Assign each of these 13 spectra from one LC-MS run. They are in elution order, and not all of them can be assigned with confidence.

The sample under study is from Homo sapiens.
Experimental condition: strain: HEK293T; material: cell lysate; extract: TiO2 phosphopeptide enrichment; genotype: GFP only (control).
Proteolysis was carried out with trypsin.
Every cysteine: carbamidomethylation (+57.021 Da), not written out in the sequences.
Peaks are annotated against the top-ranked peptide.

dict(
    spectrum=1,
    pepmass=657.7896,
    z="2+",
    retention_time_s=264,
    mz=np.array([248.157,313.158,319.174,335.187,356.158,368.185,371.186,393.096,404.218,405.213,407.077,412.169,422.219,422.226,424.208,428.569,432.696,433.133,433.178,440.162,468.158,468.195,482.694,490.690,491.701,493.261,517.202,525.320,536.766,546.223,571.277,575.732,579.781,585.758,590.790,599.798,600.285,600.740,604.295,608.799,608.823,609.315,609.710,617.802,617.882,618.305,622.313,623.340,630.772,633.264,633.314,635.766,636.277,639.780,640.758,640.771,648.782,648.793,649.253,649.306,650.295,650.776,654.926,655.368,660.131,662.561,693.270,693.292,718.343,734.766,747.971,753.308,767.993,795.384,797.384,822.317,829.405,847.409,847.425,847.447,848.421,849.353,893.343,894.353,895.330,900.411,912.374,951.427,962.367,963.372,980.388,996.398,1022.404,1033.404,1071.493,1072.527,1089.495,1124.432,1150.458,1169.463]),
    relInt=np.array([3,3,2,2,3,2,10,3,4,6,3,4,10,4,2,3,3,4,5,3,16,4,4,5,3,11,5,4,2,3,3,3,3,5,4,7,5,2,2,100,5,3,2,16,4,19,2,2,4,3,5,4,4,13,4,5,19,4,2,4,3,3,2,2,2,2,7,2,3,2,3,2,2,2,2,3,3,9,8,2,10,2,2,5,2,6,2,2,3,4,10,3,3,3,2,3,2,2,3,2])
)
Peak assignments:
* 248.157 = y2
* 335.187 = y3
* 422.226 = y4
* 493.261 = y5
* 622.313 = y6
* 847.409 = y8
* 424.208 = y8^2+
* 585.758 = y10^2+
* 468.158 = b4
* 693.270 = b6
* 822.317 = b7
* 893.343 = b8
* 980.388 = b9
* 490.690 = b9^2+
* 404.218 = y4-18
* 604.295 = y6-18
* 829.405 = y8-18
* 996.398 = y9-18
* 1072.527 = y10-98
* 536.766 = y10-98^2+
* 795.384 = b8-98
* 962.367 = b9-18
* 963.372 = b9-17
* 1150.458 = b11-18
* 575.732 = b11-18^2+
* 440.162 = a4
* 608.799 = precursor-98^2+
* 648.782 = precursor-18^2+
Top candidate: SGRS(ph)PQEASSTK [0.98]
Theoretical neutral mass: 1313.5613 Da | Source protein: Protein lin-28 homolog B (LIN28B, Q6ZN17) | Species: Homo sapiens

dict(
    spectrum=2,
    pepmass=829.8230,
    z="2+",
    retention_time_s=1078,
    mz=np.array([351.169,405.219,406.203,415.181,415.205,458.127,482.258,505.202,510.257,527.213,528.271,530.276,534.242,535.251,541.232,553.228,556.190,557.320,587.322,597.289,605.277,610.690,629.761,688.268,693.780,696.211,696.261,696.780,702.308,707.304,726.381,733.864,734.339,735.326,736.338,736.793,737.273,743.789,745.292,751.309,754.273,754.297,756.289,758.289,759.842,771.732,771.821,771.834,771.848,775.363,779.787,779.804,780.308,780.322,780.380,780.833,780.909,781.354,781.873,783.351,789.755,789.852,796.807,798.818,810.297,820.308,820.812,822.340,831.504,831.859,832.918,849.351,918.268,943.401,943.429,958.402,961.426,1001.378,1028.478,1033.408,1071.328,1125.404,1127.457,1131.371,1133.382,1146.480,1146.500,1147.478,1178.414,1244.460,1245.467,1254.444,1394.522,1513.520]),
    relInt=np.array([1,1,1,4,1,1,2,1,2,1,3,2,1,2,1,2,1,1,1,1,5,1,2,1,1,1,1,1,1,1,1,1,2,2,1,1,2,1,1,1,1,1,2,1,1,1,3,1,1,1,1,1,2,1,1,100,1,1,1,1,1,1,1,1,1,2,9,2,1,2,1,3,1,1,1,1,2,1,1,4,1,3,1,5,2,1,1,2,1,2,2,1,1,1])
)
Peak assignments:
* 534.242 = y4
* 415.181 = b7^2+
* 958.402 = b8
* 1125.404 = b9
* 1254.444 = b10
* 780.833 = precursor-98^2+
* 820.812 = precursor-18^2+
Top candidate: HDGRESFES(ph)EEEK [0.85] / HDGRES(ph)FESEEEK [0.05]
Theoretical neutral mass: 1657.6257 Da | Source protein: Zinc finger CCHC domain-containing protein 2 (ZCCHC2, Q9C0B9) | Species: Homo sapiens

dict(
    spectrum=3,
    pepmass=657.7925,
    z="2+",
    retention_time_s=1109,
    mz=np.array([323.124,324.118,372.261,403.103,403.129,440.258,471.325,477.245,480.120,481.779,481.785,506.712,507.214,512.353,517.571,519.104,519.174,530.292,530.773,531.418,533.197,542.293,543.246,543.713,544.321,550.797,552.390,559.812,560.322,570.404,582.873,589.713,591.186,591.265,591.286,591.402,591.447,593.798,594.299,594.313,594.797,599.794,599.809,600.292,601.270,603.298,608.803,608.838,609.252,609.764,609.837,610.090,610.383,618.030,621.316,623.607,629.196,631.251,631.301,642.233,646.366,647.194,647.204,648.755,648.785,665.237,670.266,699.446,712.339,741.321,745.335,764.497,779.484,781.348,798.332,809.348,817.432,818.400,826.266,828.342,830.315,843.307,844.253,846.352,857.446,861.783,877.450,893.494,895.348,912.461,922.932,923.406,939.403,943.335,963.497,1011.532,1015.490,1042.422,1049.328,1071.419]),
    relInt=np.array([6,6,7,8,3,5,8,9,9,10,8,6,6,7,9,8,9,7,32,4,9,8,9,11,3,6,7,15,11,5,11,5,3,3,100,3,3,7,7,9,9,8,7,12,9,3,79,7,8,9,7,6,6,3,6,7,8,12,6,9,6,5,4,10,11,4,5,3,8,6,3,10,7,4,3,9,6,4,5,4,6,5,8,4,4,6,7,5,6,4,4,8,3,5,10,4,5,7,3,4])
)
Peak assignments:
* 372.261 = y3
* 471.325 = y4
* 570.404 = y5
* 699.446 = y6
* 963.497 = y8
* 530.773 = y9^2+
* 844.253 = b7
* 943.335 = b8
* 1071.419 = b9
* 481.785 = y9-98^2+
* 647.204 = b6-98
* 608.803 = precursor-98^2+
* 648.785 = precursor-18^2+
Top candidate: SS(ph)PS(ph)PEVVKPK [0.65] / S(ph)SPS(ph)PEVVKPK [0.35]
Source protein: Probable JmjC domain-containing histone demethylation protein 2C (JMJD1C, Q15652) | Species: Homo sapiens

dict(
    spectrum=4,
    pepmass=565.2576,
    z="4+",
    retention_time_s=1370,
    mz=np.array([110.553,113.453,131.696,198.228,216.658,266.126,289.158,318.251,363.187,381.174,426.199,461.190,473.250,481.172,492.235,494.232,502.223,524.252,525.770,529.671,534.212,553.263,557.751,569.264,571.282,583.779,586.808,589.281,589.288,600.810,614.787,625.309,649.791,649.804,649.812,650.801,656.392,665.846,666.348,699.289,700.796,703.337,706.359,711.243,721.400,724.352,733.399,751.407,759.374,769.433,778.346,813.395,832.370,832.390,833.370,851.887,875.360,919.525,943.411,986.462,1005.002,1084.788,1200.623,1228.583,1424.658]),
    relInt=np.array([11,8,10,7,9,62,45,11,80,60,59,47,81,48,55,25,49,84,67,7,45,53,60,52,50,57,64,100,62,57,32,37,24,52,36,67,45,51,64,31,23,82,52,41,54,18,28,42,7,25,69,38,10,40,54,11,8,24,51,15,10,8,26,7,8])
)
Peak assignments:
* 363.187 = y3
* 492.235 = y4
* 589.281 = y5
* 703.337 = y6
* 832.370 = y7
* 986.462 = b8
* 649.804 = b12^2+
* 778.346 = b14^2+
* 571.282 = y5-18
* 943.411 = y8-17
* 751.407 = b7-98
* 473.250 = b9-98^2+
* 1200.623 = b12-98
* 600.810 = b12-98^2+
* 426.199 = internal-PAQE
Top candidate: RSS(ph)LPLDHGSPAQENPESEK [0.60] / RS(ph)SLPLDHGSPAQENPESEK [0.25] / RSSLPLDHGS(ph)PAQENPESEK [0.05]
Source protein: DENN domain-containing protein 4C (DENND4C, Q5VZ89) | Species: Homo sapiens

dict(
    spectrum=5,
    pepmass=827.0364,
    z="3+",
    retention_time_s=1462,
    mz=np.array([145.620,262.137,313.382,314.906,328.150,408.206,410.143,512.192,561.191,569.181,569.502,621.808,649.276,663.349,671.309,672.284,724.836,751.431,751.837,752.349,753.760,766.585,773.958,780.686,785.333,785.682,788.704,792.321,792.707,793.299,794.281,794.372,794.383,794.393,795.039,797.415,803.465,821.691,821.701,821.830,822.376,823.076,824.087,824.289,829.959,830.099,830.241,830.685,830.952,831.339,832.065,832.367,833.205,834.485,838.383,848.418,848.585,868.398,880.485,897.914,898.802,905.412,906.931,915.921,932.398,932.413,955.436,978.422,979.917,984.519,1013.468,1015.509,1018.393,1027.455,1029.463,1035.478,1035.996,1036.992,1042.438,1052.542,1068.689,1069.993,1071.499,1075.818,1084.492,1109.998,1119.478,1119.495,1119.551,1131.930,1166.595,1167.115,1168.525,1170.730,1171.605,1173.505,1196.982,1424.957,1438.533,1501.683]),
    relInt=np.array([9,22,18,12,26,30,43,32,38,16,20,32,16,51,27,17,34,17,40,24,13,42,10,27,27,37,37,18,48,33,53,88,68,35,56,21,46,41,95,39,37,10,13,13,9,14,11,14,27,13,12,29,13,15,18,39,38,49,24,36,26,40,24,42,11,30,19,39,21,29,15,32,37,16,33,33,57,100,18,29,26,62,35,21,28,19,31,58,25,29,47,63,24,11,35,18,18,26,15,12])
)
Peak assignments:
* 262.137 = y2
* 785.333 = y7
* 932.398 = y8
* 1501.683 = y13
* 915.921 = y16^2+
* 1035.478 = y19^2+
* 410.143 = b3
* 649.276 = b6
* 978.422 = b9
* 905.412 = b16^2+
* 906.931 = y16-18^2+
* 1069.993 = y20-98^2+
* 1109.998 = y20-18^2+
* 832.367 = b8-17
* 794.383 = precursor-98^3+
Top candidate: NKS(ph)PAAVTEPETNKFDSTGYDK [0.90]
Theoretical neutral mass: 2478.0952 Da | Source protein: Katanin p60 ATPase-containing subunit A1 (KATNA1, O75449) | Species: Homo sapiens

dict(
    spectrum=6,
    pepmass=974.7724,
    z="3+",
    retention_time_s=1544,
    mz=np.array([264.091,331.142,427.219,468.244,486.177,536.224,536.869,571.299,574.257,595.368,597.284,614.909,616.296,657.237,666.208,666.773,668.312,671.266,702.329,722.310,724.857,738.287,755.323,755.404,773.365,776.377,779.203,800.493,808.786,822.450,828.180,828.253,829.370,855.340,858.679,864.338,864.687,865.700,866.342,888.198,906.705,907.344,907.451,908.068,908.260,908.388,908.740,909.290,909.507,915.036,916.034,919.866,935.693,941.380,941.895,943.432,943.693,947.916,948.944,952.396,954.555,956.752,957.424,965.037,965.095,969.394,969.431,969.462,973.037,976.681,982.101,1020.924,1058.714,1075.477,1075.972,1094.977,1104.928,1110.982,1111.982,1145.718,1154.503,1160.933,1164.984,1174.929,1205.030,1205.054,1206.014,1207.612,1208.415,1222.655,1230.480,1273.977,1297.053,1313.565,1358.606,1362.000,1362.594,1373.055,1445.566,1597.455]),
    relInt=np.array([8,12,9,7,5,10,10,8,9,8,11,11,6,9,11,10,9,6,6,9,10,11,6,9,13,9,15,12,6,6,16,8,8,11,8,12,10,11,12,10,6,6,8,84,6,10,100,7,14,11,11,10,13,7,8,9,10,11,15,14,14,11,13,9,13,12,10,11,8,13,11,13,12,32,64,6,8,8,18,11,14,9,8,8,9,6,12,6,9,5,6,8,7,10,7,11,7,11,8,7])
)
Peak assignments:
* 947.916 = y18^2+
* 1075.477 = y21^2+
* 1110.982 = y22^2+
* 1154.503 = y23^2+
* 1205.030 = y24^2+
* 908.068 = y27^3+
* 427.219 = b4
* 702.329 = b7
* 773.365 = b8
* 1164.984 = b23^2+
* 597.284 = b6-18
* 1075.972 = y21^2+ iso1
Top candidate: SLPESTSAPASGPSDGSPQPCT(ph)HPPGPVK [0.45] / SLPESTSAPASGPSDGS(ph)PQPCTHPPGPVK [0.40] / SLPESTSAPASGPS(ph)DGSPQPCTHPPGPVK [0.05]
Source protein: NF-kappa-B inhibitor epsilon (NFKBIE, O00221) | Species: Homo sapiens

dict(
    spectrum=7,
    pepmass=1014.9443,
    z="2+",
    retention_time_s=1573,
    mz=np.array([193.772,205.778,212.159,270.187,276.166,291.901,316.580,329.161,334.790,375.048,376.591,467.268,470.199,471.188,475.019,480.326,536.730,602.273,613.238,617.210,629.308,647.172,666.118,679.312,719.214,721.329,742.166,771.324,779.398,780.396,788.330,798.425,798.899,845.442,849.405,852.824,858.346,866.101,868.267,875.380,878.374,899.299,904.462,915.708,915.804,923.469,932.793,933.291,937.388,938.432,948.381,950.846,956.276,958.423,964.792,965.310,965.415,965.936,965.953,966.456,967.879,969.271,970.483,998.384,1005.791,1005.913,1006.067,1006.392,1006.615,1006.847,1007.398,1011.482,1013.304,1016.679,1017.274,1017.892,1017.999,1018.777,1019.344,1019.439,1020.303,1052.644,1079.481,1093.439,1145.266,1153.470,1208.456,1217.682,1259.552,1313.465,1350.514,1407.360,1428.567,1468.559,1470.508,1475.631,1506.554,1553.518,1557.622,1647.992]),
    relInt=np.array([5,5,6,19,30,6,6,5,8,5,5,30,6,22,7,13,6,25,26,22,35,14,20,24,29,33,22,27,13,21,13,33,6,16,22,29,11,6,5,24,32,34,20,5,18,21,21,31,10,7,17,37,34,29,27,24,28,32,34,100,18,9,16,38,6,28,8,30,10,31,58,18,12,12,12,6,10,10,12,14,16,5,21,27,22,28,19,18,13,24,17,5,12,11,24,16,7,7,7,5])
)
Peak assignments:
* 276.166 = y2
* 849.405 = y7
* 270.187 = b2
* 480.326 = b4
* 1093.439 = b9
* 629.308 = b5-18
* 779.398 = b7-98
* 965.953 = precursor-98^2+
* 1005.913 = precursor-18^2+
Top candidate: LRPIS(ph)DDSESIEESDTR [0.75] / LRPISDDS(ph)ESIEESDTR [0.10]
Source protein: Centromere protein U (CENPU, Q71F23) | Species: Homo sapiens

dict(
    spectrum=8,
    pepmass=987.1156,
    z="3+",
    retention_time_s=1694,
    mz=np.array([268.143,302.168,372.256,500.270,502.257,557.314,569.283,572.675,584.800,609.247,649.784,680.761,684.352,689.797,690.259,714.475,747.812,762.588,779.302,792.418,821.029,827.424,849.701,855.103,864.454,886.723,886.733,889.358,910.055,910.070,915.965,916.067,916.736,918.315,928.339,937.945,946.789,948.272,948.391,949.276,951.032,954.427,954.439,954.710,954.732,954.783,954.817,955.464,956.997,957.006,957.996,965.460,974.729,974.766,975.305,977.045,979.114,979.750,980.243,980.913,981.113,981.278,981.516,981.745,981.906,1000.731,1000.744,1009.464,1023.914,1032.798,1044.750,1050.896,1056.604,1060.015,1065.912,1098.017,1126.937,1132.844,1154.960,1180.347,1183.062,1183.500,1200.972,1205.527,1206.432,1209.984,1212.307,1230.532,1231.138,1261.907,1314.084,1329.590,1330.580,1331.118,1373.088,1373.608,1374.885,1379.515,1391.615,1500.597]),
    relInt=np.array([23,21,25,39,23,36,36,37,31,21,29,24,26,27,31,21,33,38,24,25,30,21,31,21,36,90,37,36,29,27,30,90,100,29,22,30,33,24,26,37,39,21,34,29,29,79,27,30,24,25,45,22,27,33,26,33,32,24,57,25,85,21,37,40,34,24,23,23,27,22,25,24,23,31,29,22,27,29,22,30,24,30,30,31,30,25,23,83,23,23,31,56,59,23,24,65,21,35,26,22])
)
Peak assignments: -
Top candidate: not identified

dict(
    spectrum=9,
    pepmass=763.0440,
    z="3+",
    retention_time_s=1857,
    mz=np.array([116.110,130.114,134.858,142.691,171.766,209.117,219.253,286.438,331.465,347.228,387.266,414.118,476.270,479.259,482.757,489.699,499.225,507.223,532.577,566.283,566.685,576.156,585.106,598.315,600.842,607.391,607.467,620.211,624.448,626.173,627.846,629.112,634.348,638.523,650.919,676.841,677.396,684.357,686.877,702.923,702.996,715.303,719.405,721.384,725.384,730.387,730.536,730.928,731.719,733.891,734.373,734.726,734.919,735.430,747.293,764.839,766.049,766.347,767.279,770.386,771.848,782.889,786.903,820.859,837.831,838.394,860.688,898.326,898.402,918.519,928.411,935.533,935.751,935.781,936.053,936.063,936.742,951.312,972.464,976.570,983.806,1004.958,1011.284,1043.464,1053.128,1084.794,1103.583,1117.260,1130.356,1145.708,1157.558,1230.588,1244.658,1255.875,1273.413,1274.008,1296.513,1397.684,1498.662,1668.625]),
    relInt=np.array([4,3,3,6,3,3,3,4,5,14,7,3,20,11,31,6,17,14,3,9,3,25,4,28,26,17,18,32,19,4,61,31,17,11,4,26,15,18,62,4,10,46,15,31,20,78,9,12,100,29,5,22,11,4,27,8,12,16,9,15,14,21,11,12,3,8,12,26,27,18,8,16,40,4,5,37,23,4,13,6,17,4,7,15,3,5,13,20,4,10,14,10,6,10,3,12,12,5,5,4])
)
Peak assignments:
* 387.266 = y3
* 1043.464 = y8
* 676.841 = y11^2+
* 782.889 = y13^2+
* 566.283 = b10^2+
* 1244.658 = b11
* 686.877 = b12^2+
* 770.386 = b13^2+
* 627.846 = y11-98^2+
* 733.891 = y13-98^2+
* 721.384 = b13-98^2+
* 730.387 = precursor-98^3+
Top candidate: (pyro)-QEEKPKPDPVLKS(ph)PS(ph)PVLR [0.90]
Theoretical neutral mass: 2286.1062 Da | Source protein: Eukaryotic translation initiation factor 4 gamma 3 (EIF4G3, O43432) | Species: Homo sapiens

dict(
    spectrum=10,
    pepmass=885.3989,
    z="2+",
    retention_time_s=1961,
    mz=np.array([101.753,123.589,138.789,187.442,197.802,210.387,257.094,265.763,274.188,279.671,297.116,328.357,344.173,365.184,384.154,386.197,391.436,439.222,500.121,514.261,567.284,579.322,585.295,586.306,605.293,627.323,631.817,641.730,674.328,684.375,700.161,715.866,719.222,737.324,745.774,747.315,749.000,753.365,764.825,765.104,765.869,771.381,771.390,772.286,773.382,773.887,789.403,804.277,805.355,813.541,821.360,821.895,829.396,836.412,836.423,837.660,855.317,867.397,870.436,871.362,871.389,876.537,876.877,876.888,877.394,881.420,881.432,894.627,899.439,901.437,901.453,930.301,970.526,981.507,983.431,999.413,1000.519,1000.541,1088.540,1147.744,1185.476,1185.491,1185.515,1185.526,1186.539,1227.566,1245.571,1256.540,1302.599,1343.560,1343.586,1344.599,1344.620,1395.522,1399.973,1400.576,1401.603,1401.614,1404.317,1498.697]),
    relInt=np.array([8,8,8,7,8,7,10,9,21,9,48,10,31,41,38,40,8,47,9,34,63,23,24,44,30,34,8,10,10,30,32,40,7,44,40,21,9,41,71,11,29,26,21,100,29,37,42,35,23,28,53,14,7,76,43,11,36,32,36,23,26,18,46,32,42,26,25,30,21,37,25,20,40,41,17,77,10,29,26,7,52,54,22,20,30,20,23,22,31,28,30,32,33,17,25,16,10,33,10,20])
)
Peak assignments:
* 274.188 = y2
* 605.293 = y5
* 772.286 = y6
* 871.362 = y7
* 999.413 = y8
* 1185.491 = y9
* 1256.540 = y10
* 1343.560 = y11
* 1400.576 = y12
* 764.825 = y13^2+
* 821.360 = y14^2+
* 514.261 = b6
* 585.295 = b7
* 771.381 = b8
* 899.439 = b9
* 773.382 = y7-98
* 901.437 = y8-98
* 1245.571 = y11-98
* 1302.599 = y12-98
* 567.284 = b7-18
* 753.365 = b8-18
* 881.432 = b9-18
* 836.412 = precursor-98^2+
* 876.888 = precursor-17^2+
* 877.394 = precursor-17^2+ iso1
Top candidate: GALQGSAWQVS(ph)SEDVR [0.85] / GALQGSAWQVSS(ph)EDVR [0.10]
Theoretical neutral mass: 1768.7781 Da | Source protein: Ribosomal biogenesis protein LAS1L (LAS1L, Q9Y4W2) | Species: Homo sapiens

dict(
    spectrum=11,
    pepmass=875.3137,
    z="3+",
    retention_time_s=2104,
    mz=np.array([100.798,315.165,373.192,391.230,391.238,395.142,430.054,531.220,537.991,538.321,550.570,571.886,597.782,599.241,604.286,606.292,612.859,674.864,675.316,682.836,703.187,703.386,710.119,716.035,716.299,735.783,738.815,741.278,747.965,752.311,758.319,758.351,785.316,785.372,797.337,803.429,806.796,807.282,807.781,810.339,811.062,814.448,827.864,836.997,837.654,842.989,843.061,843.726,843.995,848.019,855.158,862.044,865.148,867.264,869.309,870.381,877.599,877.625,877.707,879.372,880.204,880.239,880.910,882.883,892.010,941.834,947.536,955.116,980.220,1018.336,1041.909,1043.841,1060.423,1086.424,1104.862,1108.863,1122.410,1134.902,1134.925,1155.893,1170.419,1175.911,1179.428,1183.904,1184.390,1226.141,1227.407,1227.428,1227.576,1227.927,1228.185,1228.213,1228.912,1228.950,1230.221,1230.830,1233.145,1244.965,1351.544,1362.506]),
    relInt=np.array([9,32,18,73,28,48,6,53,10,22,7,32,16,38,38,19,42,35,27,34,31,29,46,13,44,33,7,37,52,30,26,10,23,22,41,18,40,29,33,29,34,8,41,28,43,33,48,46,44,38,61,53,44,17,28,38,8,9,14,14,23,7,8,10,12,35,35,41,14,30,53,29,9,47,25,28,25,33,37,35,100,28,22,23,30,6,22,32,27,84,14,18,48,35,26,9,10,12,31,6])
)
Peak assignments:
* 391.230 = y3
* 785.372 = y6
* 1183.904 = y19^2+
* 1227.407 = y20^2+
* 315.165 = b4
* 606.292 = b6
* 1060.423 = b10
* 1227.428 = b11
* 1043.841 = b18^2+
* 1134.902 = y19-98^2+
* 675.316 = b7-18
* 806.796 = b15-98^2+
* 1108.863 = b19-17^2+
* 869.309 = precursor-18^3+
Top candidate: AVSGYQSHDDS(ph)SDNS(ph)ECSFPFK [0.30] / AVSGYQSHDDSS(ph)DNS(ph)ECSFPFK [0.20] / AVSGYQS(ph)HDDSSDNS(ph)ECSFPFK [0.10] / AVSGYQSHDDS(ph)S(ph)DNSECSFPFK [0.10]

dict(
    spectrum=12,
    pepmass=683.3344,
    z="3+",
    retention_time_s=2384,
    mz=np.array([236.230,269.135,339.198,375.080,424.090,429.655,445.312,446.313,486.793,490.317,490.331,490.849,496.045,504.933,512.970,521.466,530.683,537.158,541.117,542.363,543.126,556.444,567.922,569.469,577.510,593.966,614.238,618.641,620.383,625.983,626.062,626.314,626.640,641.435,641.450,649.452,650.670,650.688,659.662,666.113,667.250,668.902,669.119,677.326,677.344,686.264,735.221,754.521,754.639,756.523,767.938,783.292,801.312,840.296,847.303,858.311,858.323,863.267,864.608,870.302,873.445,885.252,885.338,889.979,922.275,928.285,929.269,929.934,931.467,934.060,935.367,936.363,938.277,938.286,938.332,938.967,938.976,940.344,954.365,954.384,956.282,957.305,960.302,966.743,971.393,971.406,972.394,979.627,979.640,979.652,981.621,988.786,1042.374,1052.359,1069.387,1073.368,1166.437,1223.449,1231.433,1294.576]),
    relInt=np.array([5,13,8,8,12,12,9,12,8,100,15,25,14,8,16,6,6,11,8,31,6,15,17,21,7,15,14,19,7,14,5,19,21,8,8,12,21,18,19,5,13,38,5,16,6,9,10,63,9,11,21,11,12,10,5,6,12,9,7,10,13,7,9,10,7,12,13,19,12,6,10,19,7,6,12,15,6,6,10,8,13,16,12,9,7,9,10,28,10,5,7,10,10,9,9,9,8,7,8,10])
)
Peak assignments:
* 445.312 = y4
* 542.363 = y5
* 641.435 = y6
* 754.521 = y7
* 979.627 = y9
* 490.317 = y9^2+
* 668.902 = y12^2+
* 659.662 = y17^3+
* 956.282 = b8
* 1069.387 = b9
* 1166.437 = b10
* 767.938 = y14-98^2+
* 929.934 = y16-17^2+
* 614.238 = b6-98
* 858.311 = b8-98
* 938.277 = b8-18
* 971.393 = b9-98
* 1052.359 = b9-17
* 650.670 = precursor-98^3+
* 677.326 = precursor-18^3+
* 541.117 = internal-ES(ph)ED
Top candidate: ATNES(ph)EDEIPQLVPIGKK [0.85] / AT(ph)NESEDEIPQLVPIGKK [0.10]
Theoretical neutral mass: 2046.9875 Da | Source protein: Ribosomal L1 domain-containing protein 1 (RSL1D1, O76021) | Species: Homo sapiens

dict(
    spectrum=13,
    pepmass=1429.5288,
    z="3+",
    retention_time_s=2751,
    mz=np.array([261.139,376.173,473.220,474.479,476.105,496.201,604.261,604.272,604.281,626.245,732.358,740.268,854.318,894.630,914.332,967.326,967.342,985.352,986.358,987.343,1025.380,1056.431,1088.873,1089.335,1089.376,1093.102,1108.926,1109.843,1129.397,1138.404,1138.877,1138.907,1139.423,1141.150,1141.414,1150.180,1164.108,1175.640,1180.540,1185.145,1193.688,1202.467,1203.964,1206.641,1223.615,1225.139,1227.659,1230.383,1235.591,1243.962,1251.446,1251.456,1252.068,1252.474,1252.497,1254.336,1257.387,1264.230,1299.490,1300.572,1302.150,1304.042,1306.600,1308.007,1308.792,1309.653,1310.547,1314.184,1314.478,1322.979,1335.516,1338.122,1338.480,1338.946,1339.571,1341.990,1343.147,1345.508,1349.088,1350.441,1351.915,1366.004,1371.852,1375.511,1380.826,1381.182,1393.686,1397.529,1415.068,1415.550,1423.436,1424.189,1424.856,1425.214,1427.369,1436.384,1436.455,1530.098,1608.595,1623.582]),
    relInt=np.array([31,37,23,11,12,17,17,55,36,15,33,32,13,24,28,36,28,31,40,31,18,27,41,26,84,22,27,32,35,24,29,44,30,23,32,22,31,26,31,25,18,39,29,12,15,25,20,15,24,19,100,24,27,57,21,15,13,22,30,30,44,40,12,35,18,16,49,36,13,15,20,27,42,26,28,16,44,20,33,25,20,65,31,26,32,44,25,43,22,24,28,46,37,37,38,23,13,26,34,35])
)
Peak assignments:
* 376.173 = y3
* 473.220 = y4
* 604.261 = y5
* 732.358 = y6
* 967.326 = y16^2+
* 1088.873 = y19^2+
* 1138.404 = y20^2+
* 1251.456 = y22^2+
* 1308.007 = y23^2+
* 1415.068 = y25^2+
* 740.268 = b6
* 854.318 = b7
* 985.352 = b8
* 1129.397 = y20-18^2+
* 1202.467 = y22-98^2+
* 1299.490 = y23-17^2+
* 967.342 = b8-18
* 1089.376 = y19^2+ iso1
* 1138.907 = y20^2+ iso1
Top candidate: FSEMMNNMGGDEDVDLPEVDGADDDSQDS(ph)DDEKMPDLE [0.75] / FSEMMNNMGGDEDVDLPEVDGADDDS(ph)QDSDDEKMPDLE [0.10]
Source protein: Prostaglandin E synthase 3 (PTGES3, Q15185) | Species: Homo sapiens